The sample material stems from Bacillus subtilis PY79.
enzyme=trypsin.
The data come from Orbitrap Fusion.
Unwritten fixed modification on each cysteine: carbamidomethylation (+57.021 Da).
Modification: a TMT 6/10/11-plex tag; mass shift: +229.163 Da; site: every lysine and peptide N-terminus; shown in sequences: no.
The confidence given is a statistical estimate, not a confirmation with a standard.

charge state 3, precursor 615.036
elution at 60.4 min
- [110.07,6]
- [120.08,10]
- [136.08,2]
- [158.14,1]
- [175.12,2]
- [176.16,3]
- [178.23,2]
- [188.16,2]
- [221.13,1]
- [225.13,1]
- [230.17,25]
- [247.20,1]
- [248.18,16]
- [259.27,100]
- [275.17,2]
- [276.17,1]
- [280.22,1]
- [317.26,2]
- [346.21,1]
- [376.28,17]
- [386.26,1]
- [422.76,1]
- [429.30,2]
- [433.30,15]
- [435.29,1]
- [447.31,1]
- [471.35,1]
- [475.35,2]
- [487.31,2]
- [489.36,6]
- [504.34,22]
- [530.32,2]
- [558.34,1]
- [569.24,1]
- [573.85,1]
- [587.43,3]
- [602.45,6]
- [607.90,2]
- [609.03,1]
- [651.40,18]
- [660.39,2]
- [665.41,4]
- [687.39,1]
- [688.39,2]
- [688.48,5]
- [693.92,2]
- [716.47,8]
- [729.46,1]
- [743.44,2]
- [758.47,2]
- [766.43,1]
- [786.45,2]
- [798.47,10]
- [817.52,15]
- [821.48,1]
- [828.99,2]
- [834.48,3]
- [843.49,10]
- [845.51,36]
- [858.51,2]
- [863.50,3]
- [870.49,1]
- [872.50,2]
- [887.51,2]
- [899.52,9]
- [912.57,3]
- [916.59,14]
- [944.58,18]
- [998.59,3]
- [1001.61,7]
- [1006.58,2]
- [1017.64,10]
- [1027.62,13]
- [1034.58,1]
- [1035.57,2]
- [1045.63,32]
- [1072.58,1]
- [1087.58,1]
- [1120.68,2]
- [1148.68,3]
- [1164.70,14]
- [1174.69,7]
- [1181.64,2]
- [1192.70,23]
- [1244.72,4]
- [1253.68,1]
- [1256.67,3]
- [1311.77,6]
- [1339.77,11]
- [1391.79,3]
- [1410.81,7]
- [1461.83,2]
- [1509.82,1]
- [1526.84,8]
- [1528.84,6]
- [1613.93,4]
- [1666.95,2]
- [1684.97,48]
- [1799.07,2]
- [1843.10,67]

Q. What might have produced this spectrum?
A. KEEVTFFAGK, 99%

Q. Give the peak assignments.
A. 376.28 y1 +K | 433.30 y2 +G | 504.34 y3 +A | 651.40 y4 +F | 798.47 y5 +F | 899.52 y6 +T | 998.59 y7 +V | 1256.67 y9 +EE | 587.43 b1 +K | 716.47 b2 +E | 845.51 b3 +E | 944.58 b4 +V | 1045.63 b5 +T | 1192.70 b6 +F | 1339.77 b7 +F | 1410.81 b8 +A | 487.31 y3-NH3 | 1027.62 b5-H2O | 1174.69 b6-H2O | 688.48 a2 | 817.52 a3 | 916.59 a4 | 1017.64 a5 | 1164.70 a6 | 1311.77 a7 | 609.03 precursor-H2O+++ | 1843.10 precursor | 120.08 Imm-F | 230.17 tag ion

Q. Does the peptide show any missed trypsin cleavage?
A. Number missed: 1, directly after K1.

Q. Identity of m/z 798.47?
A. The signal at m/z 798.47 is annotated y5: the last 5 residues (FFAGK), charge 1+.